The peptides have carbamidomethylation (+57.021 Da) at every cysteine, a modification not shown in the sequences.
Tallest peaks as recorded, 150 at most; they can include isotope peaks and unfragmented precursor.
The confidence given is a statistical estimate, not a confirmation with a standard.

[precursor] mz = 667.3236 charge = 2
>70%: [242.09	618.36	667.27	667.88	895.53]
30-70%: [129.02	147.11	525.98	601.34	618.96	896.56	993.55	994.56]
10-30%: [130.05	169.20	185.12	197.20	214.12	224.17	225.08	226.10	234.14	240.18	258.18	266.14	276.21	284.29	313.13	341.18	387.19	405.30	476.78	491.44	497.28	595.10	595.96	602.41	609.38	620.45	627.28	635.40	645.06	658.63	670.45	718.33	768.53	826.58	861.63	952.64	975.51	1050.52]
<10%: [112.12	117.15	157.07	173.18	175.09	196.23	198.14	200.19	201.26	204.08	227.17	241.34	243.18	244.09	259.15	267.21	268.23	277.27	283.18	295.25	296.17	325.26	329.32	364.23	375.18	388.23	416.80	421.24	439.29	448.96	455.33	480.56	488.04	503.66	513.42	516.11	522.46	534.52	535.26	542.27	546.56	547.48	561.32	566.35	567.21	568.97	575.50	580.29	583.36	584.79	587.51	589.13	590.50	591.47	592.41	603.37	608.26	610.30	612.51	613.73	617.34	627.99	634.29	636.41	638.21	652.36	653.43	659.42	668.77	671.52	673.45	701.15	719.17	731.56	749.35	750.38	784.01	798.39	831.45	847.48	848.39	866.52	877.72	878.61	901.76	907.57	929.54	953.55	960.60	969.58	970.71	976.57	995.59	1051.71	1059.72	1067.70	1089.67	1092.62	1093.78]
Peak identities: none made
Best hit: unknown
Measured neutral mass: 1332.633 Da

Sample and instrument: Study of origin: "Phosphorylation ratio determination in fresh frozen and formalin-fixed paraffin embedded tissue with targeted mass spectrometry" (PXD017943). organism=Homo sapiens. Sample conditions: material: fresh frozen brain tissue; clinical group: normal brain. The instrument used was Orbitrap Fusion Lumos. Expect fragment mass errors of up to 0.5 m/z.